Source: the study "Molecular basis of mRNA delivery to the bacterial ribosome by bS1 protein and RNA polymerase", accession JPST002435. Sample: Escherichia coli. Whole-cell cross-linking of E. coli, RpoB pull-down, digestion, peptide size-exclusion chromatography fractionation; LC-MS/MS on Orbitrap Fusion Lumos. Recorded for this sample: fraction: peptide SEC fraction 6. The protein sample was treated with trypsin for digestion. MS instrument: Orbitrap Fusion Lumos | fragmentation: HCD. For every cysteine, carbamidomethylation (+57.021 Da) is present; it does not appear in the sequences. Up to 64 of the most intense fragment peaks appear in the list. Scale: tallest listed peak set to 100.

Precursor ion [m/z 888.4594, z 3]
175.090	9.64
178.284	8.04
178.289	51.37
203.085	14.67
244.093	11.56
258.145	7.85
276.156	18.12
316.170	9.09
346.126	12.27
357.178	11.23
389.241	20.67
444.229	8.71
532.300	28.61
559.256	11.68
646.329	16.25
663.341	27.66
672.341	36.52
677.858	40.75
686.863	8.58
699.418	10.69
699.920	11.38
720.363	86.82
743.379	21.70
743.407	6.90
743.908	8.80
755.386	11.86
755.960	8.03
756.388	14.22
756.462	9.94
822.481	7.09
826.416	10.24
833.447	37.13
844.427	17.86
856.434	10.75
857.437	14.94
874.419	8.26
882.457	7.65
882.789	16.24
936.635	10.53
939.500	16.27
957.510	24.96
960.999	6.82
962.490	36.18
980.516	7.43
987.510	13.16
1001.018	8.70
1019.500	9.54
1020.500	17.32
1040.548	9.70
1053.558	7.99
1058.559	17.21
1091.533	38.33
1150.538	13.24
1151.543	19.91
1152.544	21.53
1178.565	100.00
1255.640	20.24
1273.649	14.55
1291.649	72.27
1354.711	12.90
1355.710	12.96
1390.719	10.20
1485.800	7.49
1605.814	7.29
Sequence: AMLQDIATLTGGTVISEEIGME[Methyl]LEK [90%]
Formula: C114H195N27O41S2
Matched intensity: 72%
Backbone bonds with an ion: 20 of 24
Taxon: Escherichia coli
Neutral mass: 2662.356 Da
Residues the ladder does not order: A1-M2, G11-T13, E24-K25
Annotated peaks: 1178.565 -> y10 | 720.363 -> y6 | 1291.649 -> y11 | 1091.533 -> y9 | 833.447 -> y7 | 672.341 -> b6 | 962.490 -> y8 | 532.300 -> y4 | 663.341 -> y5 | 957.510 -> b9 | 743.379 -> b7 | 389.241 -> y3 | 1255.640 -> b13-H2O | 276.156 -> y2 | 844.427 -> b8 | 1058.559 -> b10 | 939.500 -> b9-H2O | 646.329 -> y11^2 | 882.789 -> prec-NH3^3 | 203.085 -> b2 | 1273.649 -> b13 | 987.510 -> y19-H2O^2 | 1355.710 -> b14-H2O 13C | 1354.711 -> b14-H2O | 346.126 -> SEE internal | 559.256 -> b5 | 244.093 -> QD internal | 357.178 -> LQD internal | 826.416 -> b8-H2O | 1390.719 -> y12 | 1040.548 -> b10-H2O | 175.090 -> a2 | 316.170 -> b3 | 444.229 -> b4 | 686.863 -> y12-H2O^2 | 258.145 -> y2-H2O | 882.457 -> prec-H2O^3 | 1485.800 -> b15 | 1605.814 -> y15 | 960.999 -> y18^2